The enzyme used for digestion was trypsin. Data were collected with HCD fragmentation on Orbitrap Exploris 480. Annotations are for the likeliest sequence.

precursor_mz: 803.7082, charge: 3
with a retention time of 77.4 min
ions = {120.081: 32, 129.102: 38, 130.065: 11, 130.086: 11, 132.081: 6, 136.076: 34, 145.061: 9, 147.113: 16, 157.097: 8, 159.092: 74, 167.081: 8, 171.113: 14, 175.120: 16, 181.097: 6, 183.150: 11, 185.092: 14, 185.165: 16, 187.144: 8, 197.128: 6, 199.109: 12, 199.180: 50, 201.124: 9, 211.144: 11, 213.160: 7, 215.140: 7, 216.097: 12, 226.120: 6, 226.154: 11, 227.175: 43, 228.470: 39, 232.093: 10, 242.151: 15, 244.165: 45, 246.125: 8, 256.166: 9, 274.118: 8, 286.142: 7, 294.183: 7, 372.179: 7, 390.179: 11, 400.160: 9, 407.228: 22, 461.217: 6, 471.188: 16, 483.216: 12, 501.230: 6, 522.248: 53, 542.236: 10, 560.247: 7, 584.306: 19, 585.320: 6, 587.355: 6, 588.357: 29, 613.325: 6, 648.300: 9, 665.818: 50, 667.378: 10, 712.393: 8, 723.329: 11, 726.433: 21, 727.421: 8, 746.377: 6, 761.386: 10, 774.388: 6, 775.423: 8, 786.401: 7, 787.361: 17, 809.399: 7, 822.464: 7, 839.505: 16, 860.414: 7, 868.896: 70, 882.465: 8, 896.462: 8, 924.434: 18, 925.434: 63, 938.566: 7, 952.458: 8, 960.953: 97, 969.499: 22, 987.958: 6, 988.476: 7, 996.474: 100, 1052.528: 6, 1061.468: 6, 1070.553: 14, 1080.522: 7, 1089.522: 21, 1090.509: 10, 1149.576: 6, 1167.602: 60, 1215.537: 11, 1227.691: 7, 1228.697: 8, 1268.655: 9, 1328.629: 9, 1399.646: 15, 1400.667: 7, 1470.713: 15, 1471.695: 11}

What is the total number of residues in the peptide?
21 residues long.

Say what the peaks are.
120.081 (immonium F), 136.076 (immonium Y), 145.061 (b_2), 159.092 (immonium W), 175.120 (y_1), 232.093 (b_3), 246.125 (int. SW-CO), 256.166 (int. AAI), 274.118 (int. SW), 400.160 (b_4-H2O), 522.248 (y_4), 542.236 (b_6-H2O), 560.247 (b_6), 665.818 (y_11++), 723.329 (y_12++), 787.361 (y_13++), 868.896 (y_14++), 925.434 (y_15++), 952.458 (y_16-NH3++), 960.953 (y_16++), 987.958 (y_17-NH3++), 996.474 (y_17++), 1080.522 (y_18-H2O++), 1089.522 (y_18++)

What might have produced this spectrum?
{"SGSWAAIYQDIRHEASDFPCR": 0.99}
Probably mixed in: LIIQSNGLVTTTPTSSQFLYPK, charge 3, m/z 803.44; its peaks: 147.113 (y_1), 227.175 (b_2), 244.165 (y_2), 407.228 (y_3), 667.378 (y_5), 938.566 (b_9), 969.499 (y_8), 1070.553 (y_9), 1167.602 (y_10), 1268.655 (y_11)